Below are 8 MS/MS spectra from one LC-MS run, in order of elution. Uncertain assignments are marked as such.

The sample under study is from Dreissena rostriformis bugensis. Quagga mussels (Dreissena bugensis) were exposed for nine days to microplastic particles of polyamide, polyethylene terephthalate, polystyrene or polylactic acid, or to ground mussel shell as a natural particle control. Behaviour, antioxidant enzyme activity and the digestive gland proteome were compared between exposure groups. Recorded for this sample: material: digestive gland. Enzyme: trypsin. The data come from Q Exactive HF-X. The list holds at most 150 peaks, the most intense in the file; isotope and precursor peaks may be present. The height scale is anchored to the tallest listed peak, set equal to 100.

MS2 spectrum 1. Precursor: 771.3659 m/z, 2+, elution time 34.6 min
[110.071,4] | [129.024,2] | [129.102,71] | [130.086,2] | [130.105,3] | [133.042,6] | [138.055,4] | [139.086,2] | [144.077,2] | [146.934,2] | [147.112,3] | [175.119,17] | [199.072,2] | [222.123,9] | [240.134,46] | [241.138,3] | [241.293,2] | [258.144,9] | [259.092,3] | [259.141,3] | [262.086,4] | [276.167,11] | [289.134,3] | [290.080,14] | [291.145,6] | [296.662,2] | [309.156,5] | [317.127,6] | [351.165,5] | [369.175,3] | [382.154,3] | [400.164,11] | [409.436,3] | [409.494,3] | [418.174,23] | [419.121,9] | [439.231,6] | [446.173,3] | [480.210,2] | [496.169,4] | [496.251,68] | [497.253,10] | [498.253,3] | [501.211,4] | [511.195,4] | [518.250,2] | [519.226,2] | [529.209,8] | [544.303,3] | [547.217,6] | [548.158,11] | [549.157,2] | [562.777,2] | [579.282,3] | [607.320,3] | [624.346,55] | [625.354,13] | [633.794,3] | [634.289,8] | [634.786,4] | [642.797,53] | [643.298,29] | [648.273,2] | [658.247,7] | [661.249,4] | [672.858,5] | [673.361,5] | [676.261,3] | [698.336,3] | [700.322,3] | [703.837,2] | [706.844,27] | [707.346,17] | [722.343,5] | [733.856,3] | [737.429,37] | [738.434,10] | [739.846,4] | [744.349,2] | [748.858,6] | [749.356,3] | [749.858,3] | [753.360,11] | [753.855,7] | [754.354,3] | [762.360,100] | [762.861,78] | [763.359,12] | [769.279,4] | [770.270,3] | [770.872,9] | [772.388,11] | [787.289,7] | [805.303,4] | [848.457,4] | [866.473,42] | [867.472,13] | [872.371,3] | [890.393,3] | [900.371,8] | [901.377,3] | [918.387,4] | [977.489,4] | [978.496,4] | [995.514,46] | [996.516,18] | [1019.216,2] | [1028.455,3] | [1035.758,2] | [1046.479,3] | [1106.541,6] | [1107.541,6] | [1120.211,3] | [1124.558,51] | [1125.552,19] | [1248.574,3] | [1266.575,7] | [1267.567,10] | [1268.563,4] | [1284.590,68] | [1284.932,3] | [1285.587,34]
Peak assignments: none
Call: none found
Measured neutral mass: 1540.717 Da

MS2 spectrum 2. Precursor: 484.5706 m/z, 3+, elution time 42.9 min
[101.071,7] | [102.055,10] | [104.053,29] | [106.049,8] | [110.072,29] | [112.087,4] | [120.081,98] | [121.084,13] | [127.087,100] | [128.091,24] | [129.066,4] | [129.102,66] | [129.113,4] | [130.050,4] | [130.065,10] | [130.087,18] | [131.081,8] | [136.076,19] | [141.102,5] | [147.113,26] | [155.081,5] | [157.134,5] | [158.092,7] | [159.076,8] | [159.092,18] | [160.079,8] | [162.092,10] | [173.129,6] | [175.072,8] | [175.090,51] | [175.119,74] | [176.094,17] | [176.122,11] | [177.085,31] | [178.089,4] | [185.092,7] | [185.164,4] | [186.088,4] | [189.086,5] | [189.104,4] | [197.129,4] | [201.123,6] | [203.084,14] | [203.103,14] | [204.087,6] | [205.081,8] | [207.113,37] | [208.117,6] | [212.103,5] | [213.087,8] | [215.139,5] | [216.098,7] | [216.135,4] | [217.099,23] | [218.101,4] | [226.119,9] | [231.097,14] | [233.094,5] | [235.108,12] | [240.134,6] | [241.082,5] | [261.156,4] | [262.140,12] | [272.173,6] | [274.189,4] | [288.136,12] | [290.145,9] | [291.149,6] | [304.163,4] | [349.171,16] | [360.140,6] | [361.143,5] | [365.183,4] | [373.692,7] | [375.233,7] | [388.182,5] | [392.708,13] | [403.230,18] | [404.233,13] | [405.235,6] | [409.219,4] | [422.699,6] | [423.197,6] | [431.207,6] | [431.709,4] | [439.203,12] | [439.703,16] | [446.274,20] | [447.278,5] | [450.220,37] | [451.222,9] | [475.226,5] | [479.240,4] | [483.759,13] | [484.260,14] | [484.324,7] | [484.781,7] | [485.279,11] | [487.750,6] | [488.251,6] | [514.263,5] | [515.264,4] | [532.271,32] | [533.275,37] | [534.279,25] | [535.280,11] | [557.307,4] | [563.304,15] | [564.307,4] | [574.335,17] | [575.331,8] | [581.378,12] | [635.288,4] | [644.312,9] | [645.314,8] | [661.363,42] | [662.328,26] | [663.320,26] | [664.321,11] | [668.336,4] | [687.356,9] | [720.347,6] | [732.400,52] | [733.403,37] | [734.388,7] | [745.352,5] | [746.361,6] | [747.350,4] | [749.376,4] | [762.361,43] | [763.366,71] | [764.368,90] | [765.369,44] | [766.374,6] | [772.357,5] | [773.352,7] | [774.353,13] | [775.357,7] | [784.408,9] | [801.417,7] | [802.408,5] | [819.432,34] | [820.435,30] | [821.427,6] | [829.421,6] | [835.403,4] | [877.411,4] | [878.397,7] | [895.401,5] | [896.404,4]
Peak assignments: y1+ +K (147.113), y2+ +D (262.140), y3+ +S (349.171), y3++ (175.090), y4+ +T (450.220), y5+ +L (563.304), y6+ +W (749.376), y1-H2O+ (129.102), y1-NH3+ (130.087), y4-NH3++ (217.099), a2+ (175.072), E immonium (102.055), W immonium (159.092), y4+ 13C (451.222), y5+ 13C (564.307)
Call: DSKKEDWLTSDK
Posterior probability: 0.85
Runners-up: another sequence or form (confidence 0.15)
Error: -2.8 ppm
Measured neutral mass: 1450.690 Da

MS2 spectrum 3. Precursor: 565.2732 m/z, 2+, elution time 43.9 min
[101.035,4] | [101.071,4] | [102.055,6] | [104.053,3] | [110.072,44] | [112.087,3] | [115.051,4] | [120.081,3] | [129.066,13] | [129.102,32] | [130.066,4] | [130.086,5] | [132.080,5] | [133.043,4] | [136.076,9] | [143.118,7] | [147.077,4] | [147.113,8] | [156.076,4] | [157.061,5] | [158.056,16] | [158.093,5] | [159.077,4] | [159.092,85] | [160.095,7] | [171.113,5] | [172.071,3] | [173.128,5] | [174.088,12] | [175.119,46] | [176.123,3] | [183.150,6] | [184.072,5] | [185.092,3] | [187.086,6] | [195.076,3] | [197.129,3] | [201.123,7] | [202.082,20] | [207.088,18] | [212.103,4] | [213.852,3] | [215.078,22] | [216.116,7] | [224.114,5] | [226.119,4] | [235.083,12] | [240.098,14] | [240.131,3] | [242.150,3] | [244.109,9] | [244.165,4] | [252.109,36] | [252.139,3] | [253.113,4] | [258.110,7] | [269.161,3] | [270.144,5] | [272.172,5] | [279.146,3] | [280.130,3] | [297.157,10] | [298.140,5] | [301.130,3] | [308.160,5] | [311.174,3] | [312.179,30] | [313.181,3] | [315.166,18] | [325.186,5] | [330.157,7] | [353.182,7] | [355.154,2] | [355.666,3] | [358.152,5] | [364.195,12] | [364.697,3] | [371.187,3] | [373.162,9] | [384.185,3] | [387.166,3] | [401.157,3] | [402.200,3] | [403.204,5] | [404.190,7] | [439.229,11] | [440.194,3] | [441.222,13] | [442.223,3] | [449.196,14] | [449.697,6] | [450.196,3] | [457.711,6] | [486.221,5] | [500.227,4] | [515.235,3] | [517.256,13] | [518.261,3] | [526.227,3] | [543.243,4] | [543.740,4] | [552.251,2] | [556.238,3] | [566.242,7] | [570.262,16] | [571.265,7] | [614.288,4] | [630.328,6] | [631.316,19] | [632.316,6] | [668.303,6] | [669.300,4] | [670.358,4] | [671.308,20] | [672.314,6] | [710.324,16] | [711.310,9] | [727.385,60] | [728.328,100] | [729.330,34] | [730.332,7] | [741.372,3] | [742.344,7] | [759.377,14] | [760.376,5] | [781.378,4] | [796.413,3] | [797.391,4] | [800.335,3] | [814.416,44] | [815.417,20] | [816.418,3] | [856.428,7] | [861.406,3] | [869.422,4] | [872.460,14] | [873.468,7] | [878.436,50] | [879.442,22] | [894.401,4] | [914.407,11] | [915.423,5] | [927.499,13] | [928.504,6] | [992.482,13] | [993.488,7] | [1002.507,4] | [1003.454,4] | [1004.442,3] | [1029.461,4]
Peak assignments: y1+ +R (175.119), y3+ +YT (439.229), y5+ +ND (668.303), y6+ +L (781.378), y7+ +P (878.436), y8+ +N (992.482), b2+ +HN (252.109), y1-NH3+ (158.093), y7-NH3+ (861.406), b2-NH3+ (235.083), b5-NH3++ (280.130), a2+ (224.114), H immonium (110.072), R-NH3 immonium (112.087), Y immonium (136.076), y1+ 13C (176.123), b2+ 13C (253.113), y5+ 13C (669.300), y7+ 13C (879.442), y8+ 13C (993.488)
Call: HNPLNDYTR
Posterior probability: 0.95
Error: +0.6 ppm
Measured neutral mass: 1128.532 Da

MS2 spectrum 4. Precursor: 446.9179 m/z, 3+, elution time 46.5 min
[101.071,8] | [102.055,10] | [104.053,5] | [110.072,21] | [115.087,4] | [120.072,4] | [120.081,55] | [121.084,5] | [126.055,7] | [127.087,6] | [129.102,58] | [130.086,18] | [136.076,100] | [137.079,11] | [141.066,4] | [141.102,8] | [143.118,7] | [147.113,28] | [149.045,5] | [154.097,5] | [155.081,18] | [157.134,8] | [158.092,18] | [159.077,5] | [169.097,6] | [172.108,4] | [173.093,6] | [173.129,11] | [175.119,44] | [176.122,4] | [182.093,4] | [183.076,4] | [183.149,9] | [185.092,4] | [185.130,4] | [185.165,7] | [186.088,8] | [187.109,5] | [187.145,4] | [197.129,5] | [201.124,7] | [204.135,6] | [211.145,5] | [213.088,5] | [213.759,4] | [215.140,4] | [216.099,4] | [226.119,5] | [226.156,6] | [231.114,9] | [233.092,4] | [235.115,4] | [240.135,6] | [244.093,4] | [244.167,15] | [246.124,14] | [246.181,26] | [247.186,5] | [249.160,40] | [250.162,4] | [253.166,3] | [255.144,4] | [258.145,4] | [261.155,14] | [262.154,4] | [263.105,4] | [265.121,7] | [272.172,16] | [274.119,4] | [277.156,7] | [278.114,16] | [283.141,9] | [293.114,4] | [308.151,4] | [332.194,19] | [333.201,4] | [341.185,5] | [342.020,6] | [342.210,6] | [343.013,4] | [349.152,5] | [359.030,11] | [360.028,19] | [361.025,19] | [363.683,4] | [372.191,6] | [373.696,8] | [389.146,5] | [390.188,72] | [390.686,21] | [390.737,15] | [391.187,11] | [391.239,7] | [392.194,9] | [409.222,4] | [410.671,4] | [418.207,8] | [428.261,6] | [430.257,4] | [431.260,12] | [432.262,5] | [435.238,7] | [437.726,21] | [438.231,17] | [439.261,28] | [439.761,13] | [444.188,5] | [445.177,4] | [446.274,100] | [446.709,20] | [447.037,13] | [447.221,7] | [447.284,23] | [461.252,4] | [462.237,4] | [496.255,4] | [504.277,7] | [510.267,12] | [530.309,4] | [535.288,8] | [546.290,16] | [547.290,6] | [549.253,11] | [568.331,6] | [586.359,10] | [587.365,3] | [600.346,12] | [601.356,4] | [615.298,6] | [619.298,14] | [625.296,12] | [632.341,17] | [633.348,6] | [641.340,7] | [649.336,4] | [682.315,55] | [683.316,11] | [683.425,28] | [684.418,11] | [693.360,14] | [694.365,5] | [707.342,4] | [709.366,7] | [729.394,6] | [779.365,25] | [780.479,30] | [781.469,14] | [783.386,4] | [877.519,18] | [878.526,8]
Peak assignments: y1+ +K (147.113), y2+ +V (246.181), y5+ +PKD (586.359), y6++ +P (342.210), y7++ +P (390.737), y8+ +P (877.519), y8++ (439.261), b2+ +LY (277.156), b4+ +NA (462.237), y1-H2O+ (129.102), y1-NH3+ (130.086), y8-H2O++ (430.257), a2+ (249.160), internal-NAP (283.141), internal-PKD (341.185), internal-YNA (349.152), internal-PPPKD (535.288), internal-PPPPKD (632.341), Y immonium (136.076), Y immonium 13C (137.079), y2+ 13C (247.186), a2+ 13C (250.162), y7++ 13C (391.239), y8++ 13C (439.761), y5+ 13C (587.365), internal-PPPPKD 13C (633.348), y8+ 13C (878.526)
Call: LYNAPPPPKDVK
Posterior probability: 0.98
Error: -1.8 ppm
Measured neutral mass: 1337.732 Da

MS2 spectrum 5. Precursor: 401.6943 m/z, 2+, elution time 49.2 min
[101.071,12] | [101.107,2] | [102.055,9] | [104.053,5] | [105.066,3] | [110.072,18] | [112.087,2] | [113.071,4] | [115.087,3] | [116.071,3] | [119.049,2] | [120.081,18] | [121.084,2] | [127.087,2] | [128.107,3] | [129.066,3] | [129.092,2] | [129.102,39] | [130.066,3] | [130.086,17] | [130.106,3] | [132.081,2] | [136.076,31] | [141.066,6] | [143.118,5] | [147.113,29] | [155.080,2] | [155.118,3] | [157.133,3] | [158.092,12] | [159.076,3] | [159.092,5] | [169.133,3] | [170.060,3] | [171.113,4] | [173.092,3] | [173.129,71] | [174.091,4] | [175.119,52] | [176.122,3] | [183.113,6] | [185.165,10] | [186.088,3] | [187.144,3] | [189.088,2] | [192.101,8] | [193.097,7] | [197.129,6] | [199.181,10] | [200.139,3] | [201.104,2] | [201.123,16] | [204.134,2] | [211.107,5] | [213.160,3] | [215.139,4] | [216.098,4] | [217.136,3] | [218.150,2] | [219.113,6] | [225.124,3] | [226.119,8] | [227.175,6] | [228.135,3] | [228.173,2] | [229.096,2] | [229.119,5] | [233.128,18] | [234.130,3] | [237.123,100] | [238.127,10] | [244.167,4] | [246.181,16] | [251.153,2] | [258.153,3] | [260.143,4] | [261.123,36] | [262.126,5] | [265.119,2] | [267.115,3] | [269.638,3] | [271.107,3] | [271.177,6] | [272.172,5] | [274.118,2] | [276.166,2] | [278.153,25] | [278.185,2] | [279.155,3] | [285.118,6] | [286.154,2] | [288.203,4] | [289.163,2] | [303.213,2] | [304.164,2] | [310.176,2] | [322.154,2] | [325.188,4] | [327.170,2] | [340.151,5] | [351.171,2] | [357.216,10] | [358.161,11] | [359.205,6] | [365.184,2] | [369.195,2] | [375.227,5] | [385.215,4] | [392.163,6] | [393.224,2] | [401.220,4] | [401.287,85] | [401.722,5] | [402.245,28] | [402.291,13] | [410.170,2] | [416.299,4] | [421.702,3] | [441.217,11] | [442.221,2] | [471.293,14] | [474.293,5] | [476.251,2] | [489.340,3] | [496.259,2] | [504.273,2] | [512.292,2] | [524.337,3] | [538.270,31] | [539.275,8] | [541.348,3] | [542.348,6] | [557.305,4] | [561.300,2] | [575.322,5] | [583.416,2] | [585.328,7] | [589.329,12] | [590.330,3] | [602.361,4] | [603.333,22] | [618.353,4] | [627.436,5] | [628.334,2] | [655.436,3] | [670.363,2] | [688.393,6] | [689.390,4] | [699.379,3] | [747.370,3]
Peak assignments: none
Call: none found
Measured neutral mass: 801.374 Da

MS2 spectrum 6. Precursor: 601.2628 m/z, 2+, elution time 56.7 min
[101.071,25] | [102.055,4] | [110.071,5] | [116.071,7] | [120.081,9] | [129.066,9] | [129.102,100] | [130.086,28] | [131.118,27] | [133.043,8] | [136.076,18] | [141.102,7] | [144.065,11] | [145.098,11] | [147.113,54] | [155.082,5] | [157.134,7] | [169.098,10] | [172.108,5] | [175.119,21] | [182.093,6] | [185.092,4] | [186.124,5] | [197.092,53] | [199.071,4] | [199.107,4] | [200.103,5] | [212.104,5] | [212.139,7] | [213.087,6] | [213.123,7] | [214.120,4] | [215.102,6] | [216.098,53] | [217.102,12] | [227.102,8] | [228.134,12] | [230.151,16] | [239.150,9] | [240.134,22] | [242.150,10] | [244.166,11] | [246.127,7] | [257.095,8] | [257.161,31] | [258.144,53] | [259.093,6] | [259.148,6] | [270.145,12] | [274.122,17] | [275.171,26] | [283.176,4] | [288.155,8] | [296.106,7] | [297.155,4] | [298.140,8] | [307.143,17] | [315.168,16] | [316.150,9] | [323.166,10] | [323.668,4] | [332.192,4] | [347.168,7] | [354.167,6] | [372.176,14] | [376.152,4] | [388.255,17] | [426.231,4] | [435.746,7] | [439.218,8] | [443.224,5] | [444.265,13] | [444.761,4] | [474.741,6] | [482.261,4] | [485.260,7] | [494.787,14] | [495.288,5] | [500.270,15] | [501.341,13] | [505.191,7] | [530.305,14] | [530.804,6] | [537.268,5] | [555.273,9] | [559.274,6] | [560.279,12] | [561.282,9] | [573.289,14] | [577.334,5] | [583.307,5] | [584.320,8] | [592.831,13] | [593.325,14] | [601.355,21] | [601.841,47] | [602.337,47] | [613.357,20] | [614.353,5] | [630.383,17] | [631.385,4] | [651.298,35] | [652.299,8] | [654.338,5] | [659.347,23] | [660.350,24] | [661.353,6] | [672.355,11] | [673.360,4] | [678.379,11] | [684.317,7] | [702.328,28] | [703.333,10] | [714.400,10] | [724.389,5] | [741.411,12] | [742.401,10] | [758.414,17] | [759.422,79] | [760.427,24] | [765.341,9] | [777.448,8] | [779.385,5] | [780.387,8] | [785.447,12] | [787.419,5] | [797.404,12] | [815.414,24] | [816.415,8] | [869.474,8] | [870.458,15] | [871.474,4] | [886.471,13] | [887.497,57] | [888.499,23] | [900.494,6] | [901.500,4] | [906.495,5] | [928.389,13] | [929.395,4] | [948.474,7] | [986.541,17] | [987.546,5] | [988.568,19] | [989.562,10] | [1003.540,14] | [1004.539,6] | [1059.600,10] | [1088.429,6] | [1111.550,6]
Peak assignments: y1+ +K (147.113), y3+ +YE (439.218), y5+ +PD (651.298), y6+ +N (765.341), y8+ +C[Carbamidomethyl]Y (1088.429), b2+ +LC[Carbamidomethyl] (274.122), y1-H2O+ (129.102), y1-NH3+ (130.086), y2-H2O+ (258.144), a2+ (246.127), E immonium (102.055), C(cam) immonium (133.043), Y immonium (136.076), y2-H2O+ 13C (259.148), y5+ 13C (652.299)
Call: LC[Carbamidomethyl]YNPDYEK
Posterior probability: 0.90
Error: -0.9 ppm
Measured neutral mass: 1200.511 Da

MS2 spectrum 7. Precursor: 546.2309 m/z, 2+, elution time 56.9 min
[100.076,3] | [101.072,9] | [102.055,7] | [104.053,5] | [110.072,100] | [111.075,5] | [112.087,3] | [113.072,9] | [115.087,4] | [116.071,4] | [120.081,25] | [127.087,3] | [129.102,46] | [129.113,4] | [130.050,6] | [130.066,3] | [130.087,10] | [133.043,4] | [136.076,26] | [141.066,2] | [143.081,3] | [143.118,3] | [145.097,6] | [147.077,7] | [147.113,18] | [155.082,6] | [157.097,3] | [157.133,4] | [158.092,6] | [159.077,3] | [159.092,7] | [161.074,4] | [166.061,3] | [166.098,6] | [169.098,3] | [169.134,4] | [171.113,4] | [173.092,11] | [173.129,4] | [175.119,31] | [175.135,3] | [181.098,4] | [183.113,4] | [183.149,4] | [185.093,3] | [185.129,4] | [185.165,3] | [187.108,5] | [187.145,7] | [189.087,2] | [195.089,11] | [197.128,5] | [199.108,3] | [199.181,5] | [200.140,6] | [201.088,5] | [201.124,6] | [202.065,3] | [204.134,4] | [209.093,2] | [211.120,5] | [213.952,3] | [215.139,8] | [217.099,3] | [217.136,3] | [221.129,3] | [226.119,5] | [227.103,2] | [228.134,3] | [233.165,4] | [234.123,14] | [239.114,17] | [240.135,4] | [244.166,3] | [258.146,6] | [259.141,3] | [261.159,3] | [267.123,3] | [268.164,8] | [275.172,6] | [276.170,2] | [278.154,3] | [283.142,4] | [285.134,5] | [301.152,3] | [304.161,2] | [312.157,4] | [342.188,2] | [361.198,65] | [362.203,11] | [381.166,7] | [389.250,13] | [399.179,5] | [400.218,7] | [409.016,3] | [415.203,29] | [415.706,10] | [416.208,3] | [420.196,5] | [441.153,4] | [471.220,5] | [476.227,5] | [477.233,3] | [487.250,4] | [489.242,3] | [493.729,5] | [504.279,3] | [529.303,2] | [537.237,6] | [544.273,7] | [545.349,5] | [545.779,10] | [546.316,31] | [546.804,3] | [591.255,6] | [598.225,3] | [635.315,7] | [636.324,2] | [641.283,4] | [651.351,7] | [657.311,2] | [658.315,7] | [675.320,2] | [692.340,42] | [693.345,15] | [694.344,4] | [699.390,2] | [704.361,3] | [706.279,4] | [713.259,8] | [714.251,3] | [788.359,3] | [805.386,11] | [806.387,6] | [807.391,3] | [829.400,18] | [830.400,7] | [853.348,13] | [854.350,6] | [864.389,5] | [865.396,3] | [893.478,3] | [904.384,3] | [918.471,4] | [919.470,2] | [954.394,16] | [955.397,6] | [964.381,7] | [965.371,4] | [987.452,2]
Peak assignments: y1+ +R (175.119), y2+ +W (361.198), y3+ +D (476.227), y6+ +EM[Oxidation]T (853.348), y7+ +T (954.394), b2+ +HT (239.114), y1-NH3+ (158.092), b5-H2O+ (598.225), b6-H2O+ (713.259), a2+ (211.120), p-H2O++ (537.237), E immonium (102.055), M immonium (104.053), H immonium (110.072), R-NH3 immonium (112.087), R immonium (129.113), W immonium (159.092), H immonium 13C (111.075), y2+ 13C (362.203), y3+ 13C (477.233), y6+ 13C (854.350), y7+ 13C (955.397)
Call: HTEM[Oxidation]TDWR
Posterior probability: 0.70
Runners-up: another sequence or form (confidence 0.30)
Measured neutral mass: 1090.447 Da

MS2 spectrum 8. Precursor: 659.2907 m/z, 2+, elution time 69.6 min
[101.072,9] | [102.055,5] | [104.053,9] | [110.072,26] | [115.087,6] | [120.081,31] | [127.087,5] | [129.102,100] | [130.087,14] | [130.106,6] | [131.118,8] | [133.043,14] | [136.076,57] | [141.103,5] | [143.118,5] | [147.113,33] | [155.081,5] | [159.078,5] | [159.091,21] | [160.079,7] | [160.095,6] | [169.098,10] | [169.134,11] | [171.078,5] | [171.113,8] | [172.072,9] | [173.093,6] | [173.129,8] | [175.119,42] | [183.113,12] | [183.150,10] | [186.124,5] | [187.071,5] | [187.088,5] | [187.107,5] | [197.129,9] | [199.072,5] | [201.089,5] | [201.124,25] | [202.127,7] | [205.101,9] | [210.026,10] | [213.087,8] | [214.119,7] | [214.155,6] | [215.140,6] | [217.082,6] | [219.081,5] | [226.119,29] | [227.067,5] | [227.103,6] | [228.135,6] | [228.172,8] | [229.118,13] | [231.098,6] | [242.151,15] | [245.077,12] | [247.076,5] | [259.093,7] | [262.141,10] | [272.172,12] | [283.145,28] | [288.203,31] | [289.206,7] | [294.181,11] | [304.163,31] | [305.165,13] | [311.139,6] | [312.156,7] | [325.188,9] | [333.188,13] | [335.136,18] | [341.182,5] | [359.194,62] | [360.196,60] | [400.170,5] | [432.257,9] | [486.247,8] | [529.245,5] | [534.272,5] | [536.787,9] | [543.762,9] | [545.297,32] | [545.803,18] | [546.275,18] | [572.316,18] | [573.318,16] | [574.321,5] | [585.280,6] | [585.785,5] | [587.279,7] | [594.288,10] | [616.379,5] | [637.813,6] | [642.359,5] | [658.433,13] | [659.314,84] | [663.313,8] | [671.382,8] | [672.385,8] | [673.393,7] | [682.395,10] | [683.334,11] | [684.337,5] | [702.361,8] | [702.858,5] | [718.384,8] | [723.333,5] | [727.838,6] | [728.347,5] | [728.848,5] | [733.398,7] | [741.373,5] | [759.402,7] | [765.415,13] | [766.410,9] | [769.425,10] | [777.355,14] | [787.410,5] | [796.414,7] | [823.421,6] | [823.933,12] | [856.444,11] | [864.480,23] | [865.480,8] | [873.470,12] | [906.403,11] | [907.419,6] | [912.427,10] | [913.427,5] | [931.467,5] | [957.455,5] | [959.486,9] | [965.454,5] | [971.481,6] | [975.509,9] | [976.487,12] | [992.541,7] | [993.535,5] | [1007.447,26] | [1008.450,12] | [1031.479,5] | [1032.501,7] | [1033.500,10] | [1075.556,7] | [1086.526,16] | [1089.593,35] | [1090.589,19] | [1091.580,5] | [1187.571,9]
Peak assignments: none
Call: not identified
Measured neutral mass: 1316.567 Da